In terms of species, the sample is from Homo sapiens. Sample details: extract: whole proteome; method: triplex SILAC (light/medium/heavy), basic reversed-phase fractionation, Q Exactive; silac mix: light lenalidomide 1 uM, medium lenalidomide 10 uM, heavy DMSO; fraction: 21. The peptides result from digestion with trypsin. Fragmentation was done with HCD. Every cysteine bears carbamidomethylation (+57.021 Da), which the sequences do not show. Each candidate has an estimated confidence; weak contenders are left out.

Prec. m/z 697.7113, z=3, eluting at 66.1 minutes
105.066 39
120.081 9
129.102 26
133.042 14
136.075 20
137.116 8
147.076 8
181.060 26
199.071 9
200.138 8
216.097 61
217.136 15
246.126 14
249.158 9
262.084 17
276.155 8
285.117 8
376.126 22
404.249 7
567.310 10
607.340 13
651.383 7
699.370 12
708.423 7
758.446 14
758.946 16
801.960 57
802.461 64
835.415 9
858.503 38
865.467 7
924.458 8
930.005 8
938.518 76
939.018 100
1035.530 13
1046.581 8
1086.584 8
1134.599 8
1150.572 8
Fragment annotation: y2 +EK at 276.155; y3 +K at 404.249; y9 at 1046.581; y11++ +VR at 651.383; y13++ +TL at 758.446; y14++ +S at 801.960; y15++ +L at 858.503; y16++ +C at 938.518; b2 +SQ at 216.097; b3 +C at 376.126; y1-H2O at 129.102; y16-NH3++ at 930.005; b2-NH3 at 199.071; F immonium at 120.081; C(cam) immonium at 133.042; y13++ iso1 at 758.946; y14++ iso1 at 802.461; y16++ iso1 at 939.018
Interpretation: SQCLSTLVRPVFGELKEK 0.90
Mods: only the fixed ones
Monoisotopic mass: 2090.1194 Da
Error: -3.5 ppm
Share of listed intensity explained: 66%
Cleavages seen: 8 of 17
From protein: Serine/threonine-protein kinase 25 (STK25, O00506)
Protein positions: 355-372
Precursor neutral mass: 2090.112 Da
Residues whose order the peaks leave open: S1-Q2, T6-L7, V8-R9, P10-L15, E17-K18